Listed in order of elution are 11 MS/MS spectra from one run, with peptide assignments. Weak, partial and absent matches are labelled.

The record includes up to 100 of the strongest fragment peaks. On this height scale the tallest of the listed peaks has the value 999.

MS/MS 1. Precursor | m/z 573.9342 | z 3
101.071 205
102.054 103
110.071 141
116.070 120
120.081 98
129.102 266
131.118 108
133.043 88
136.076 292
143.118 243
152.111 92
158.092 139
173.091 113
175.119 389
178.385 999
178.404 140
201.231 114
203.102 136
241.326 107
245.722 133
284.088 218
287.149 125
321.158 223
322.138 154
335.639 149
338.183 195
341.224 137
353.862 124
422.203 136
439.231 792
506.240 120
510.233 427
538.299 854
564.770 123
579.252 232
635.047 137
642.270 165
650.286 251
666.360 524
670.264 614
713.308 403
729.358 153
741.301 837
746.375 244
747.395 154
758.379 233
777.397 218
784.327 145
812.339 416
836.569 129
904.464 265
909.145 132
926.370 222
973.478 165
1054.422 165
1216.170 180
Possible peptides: {"[Carbamidomethyl]-IHSDC[Carbamidomethyl]AANQQVTYR": "70%"}
Precursor neutral mass: 1718.781 Da
Identified fragments: 175.119 y1; 338.183 y2; 439.231 y3; 538.299 y4; 666.360 y5; 510.233 b4; 670.264 b5; 335.639 b5++; 741.301 b6; 812.339 b7; 158.092 y1-NH3; 321.158 y2-NH3; 422.203 y3-NH3; 777.397 y6-NH3; 143.118 a1; 642.270 a5; 713.308 a6; 101.071 immonium Q; 110.071 immonium H; 133.043 immonium C(cam); 136.076 immonium Y

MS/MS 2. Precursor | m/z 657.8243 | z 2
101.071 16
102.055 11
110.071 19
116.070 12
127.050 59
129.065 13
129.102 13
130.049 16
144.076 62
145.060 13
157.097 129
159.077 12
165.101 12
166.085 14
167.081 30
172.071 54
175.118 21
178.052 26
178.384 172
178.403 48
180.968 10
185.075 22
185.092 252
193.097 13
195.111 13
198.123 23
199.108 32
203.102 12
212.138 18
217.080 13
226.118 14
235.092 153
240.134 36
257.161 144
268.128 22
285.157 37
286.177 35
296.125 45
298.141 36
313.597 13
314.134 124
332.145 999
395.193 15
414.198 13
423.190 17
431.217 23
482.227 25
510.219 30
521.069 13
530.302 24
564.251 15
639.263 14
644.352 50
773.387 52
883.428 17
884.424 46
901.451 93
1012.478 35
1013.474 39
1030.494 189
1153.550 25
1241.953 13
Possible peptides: {"[Carbamidomethyl]-NLEQENQNLR": "90%"}
Formula: C52H87N19O21 | Precursor mass error: +1.3 ppm | Precursor neutral mass: 1313.634 Da
Identified fragments: 175.118 y1; 530.302 y4; 644.352 y5; 773.387 y6; 901.451 y7; 1030.494 y8; 172.071 b1; 285.157 b2; 414.198 b3; 883.428 y7-H2O; 884.424 y7-NH3; 1012.478 y8-H2O; 1013.474 y8-NH3; 268.128 b2-NH3; 144.076 a1; 257.161 a2; 101.071 immonium Q; 102.055 immonium E

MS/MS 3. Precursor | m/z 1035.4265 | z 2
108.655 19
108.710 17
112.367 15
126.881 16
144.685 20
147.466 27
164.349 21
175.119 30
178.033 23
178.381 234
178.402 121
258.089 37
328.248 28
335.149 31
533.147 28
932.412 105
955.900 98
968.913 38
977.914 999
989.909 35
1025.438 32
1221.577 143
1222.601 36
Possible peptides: {"DPC[Carbamidomethyl]C[Carbamidomethyl]C[Carbamidomethyl]RPVTC[Carbamidomethyl]QTTVC[Carbamidomethyl]R": "90%"}
Formula: C78H132N28O28S5 | Precursor mass error: +0.7 ppm | Precursor neutral mass: 2068.838 Da
Identified fragments: 175.119 y1; 335.149 y2; 1025.438 y8; 1221.577 y10; 977.914 y15++; 533.147 b4; 968.913 y15-H2O++; 258.089 internal PC[Carbamidomethyl]

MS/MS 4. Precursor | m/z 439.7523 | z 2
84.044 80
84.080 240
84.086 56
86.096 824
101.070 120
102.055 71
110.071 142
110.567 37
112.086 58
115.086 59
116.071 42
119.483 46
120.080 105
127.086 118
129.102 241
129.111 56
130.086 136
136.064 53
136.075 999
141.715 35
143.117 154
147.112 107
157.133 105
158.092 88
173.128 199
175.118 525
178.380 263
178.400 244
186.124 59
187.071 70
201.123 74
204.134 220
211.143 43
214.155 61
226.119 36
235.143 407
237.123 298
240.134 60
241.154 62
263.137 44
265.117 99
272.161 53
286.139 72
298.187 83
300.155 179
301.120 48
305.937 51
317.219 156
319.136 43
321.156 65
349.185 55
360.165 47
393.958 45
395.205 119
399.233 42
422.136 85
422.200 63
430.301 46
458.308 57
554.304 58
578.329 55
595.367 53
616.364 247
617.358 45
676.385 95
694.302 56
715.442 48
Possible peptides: {"YVGEIIGK": "95%"}
Formula: C41H67N9O12 | Precursor mass error: -1.0 ppm | Precursor neutral mass: 877.490 Da | Peptide ends: one end was not made by the enzyme
Identified fragments: 147.112 y1; 204.134 y2; 317.219 y3; 430.301 y4; 616.364 y6; 263.137 b2; 129.102 y1-H2O; 130.086 y1-NH3; 186.124 y2-H2O; 235.143 a2; 286.139 internal VGE; 300.155 internal GEI; 84.044 immonium E-H2O; 84.080 immonium K-NH3; 86.096 immonium L/I; 102.055 immonium E; 136.075 immonium Y

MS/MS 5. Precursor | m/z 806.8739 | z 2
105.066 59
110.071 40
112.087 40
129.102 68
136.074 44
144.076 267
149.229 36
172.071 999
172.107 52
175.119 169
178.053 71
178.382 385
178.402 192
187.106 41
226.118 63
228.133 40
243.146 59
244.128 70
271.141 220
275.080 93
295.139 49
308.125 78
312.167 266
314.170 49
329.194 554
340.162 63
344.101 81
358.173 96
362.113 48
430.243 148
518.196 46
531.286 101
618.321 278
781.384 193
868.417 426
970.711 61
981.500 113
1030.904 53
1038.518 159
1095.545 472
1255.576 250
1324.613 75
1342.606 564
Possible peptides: {"[Carbamidomethyl]-GGVSC[Carbamidomethyl]GGLSYSTTPGR": "75%"}
Precursor neutral mass: 1611.733 Da
Identified fragments: 175.119 y1; 329.194 y3; 430.243 y4; 531.286 y5; 618.321 y6; 781.384 y7; 868.417 y8; 981.500 y9; 1038.518 y10; 1095.545 y11; 1255.576 y12; 1342.606 y13; 172.071 b2; 271.141 b3; 358.173 b4; 312.167 y3-NH3; 340.162 b4-H2O; 144.076 a2; 243.146 a3; 187.106 internal VS; 226.118 internal GVS-H2O; 228.133 internal GGL; 244.128 internal GVS; 275.080 internal C[Carbamidomethyl]GG; 362.113 internal SC[Carbamidomethyl]GG; 112.087 immonium R-NH3; 136.074 immonium Y

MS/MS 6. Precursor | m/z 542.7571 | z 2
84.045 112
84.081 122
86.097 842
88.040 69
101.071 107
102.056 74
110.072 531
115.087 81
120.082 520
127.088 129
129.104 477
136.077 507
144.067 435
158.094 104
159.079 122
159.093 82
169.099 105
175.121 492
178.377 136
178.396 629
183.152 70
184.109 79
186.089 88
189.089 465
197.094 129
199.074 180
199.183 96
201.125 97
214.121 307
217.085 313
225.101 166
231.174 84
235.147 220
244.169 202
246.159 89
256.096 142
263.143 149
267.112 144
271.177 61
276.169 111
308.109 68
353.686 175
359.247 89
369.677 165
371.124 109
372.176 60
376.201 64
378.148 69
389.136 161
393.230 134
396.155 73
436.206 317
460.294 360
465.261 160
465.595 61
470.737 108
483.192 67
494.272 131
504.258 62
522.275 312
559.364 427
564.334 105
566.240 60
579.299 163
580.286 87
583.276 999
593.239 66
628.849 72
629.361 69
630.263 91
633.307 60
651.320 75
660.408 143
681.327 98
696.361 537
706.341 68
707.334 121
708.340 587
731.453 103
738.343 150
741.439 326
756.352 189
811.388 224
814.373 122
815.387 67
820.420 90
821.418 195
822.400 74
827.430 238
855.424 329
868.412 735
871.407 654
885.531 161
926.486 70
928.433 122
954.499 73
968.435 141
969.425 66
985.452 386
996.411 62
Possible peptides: {"VNYE[Carbamidomethyl]EFAR": "60%", "VNYEE[Carbamidomethyl]FAR": "10%"}
Positional isomers that this scan does not fully resolve.
Precursor neutral mass: 1083.500 Da
Identified fragments under the best match: 175.121 y1; 246.159 y2; 393.230 y3; 522.275 y4; 708.340 y5; 871.407 y6; 436.206 y6++; 985.452 y7; 214.121 b2; 158.094 y1-NH3; 376.201 y3-NH3; 504.258 y4-H2O; 197.094 b2-NH3; 84.045 immonium E-H2O; 102.056 immonium E; 120.082 immonium F; 136.077 immonium Y

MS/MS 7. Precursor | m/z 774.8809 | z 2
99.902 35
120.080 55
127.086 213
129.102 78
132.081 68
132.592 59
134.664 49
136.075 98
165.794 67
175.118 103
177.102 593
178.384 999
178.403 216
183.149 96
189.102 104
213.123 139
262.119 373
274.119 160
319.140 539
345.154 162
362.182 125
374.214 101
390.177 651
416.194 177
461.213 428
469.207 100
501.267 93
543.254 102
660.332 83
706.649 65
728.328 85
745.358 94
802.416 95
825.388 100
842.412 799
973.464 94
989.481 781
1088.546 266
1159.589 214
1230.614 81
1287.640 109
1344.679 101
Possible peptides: {"[Carbamidomethyl]-FGGAAVFPNQEQAR": "90%"}
Formula: C68H101N21O21 | Precursor mass error: -0.5 ppm | Precursor neutral mass: 1547.747 Da
Identified fragments: 175.118 y1; 374.214 y3; 745.358 y6; 842.412 y7; 989.481 y8; 1088.546 y9; 1159.589 y10; 1230.614 y11; 1287.640 y12; 1344.679 y13; 262.119 b2; 319.140 b3; 390.177 b4; 461.213 b5; 728.328 y6-NH3; 825.388 y7-NH3; 177.102 a1; 362.182 a4; 469.207 internal PNQE; 120.080 immonium F

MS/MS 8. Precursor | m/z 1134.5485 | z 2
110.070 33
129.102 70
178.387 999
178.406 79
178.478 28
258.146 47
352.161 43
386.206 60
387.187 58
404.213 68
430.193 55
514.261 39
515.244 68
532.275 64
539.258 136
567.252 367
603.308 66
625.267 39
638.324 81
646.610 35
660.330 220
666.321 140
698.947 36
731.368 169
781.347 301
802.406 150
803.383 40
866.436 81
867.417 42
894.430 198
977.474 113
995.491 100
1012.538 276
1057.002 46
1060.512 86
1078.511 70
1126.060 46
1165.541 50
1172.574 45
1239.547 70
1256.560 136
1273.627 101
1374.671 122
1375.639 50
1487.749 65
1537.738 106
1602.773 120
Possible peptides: {"[Carbamidomethyl]-VTGDHVDLTTC[Carbamidomethyl]PLAAGAQQEK": "70%"}
Precursor neutral mass: 2267.082 Da
Identified fragments: 404.213 y3; 532.275 y4; 603.308 y5; 660.330 y6; 731.368 y7; 802.406 y8; 1012.538 y10; 1172.574 y11; 1273.627 y12; 1374.671 y13; 1487.749 y14; 1602.773 y15; 977.474 y18++; 258.146 b2; 430.193 b4; 567.252 b5; 666.321 b6; 781.347 b7; 894.430 b8; 995.491 b9; 1256.560 b11; 1537.738 b14; 386.206 y3-H2O; 387.187 y3-NH3; 514.261 y4-H2O; 515.244 y4-NH3; 1078.511 b10-H2O; 129.102 a1; 539.258 a5; 638.324 a6; 866.436 a8; 352.161 internal DHV; 110.070 immonium H

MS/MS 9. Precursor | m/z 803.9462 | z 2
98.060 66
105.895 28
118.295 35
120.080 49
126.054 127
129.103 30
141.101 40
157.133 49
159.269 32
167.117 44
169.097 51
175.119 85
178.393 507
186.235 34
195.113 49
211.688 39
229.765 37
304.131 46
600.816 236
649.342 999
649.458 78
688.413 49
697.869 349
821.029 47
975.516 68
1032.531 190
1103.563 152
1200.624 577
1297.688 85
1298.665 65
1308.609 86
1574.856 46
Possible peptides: {"LVPPPAGGTEEVATIR": "90%"}
Formula: C71H119N19O23 | Precursor mass error: +3.3 ppm | Precursor neutral mass: 1605.878 Da | Peptide ends: one end was not made by the enzyme
Identified fragments: 175.119 y1; 975.516 y9; 1032.531 y10; 1103.563 y11; 1200.624 y12; 600.816 y12++; 1297.688 y13; 649.342 y13++; 697.869 y14++; 141.101 internal PA-CO; 167.117 internal PP-CO; 169.097 internal PA; 195.113 internal PP

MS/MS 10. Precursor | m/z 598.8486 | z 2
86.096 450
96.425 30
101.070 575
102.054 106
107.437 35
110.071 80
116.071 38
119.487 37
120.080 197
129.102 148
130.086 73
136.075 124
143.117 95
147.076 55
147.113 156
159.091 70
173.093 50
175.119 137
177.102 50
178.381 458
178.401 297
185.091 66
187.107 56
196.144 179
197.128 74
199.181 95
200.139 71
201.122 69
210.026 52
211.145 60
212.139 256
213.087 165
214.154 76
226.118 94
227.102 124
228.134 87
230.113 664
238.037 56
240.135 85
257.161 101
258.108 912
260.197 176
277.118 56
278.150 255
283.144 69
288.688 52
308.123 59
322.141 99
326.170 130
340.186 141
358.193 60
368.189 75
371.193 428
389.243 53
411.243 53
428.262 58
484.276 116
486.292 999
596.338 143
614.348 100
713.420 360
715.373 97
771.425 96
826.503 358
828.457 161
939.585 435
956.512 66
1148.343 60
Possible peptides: {"[Carbamidomethyl]-AELIVQPELK": "65%", "AE[Carbamidomethyl]LIVQPELK": "10%"}
Positional isomers that this scan does not fully resolve.
Precursor neutral mass: 1195.683 Da
Identified fragments under the best match: 147.113 y1; 260.197 y2; 389.243 y3; 486.292 y4; 614.348 y5; 713.420 y6; 826.503 y7; 939.585 y8; 258.108 b2; 371.193 b3; 484.276 b4; 129.102 y1-H2O; 130.086 y1-NH3; 596.338 y5-H2O; 101.070 a1; 230.113 a2; 200.139 internal VQ-CO; 226.118 internal QP; 227.102 internal PE; 228.134 internal VQ; 340.186 internal PEL; 86.096 immonium L/I; 102.054 immonium E

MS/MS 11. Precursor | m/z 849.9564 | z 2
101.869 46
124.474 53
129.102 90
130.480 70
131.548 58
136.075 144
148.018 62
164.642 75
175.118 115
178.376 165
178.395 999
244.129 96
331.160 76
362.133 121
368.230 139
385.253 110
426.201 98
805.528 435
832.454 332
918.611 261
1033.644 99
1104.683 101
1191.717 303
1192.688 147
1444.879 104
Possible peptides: {"TADGYSADLPLPLPIR": "90%"}
Formula: C77H123N19O24 | Precursor mass error: -0.3 ppm | Precursor neutral mass: 1697.898 Da | Peptide ends: one end was not made by the enzyme
Identified fragments: 175.118 y1; 385.253 y3; 805.528 y7; 918.611 y8; 1033.644 y9; 1104.683 y10; 1191.717 y11; 368.230 y3-NH3; 136.075 immonium Y

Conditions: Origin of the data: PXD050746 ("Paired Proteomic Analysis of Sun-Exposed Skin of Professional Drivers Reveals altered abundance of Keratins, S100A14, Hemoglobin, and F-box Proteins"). Sample from Homo sapiens. Protease for the digest: trypsin. How were the spectra acquired? On Orbitrap Fusion Lumos, using HCD.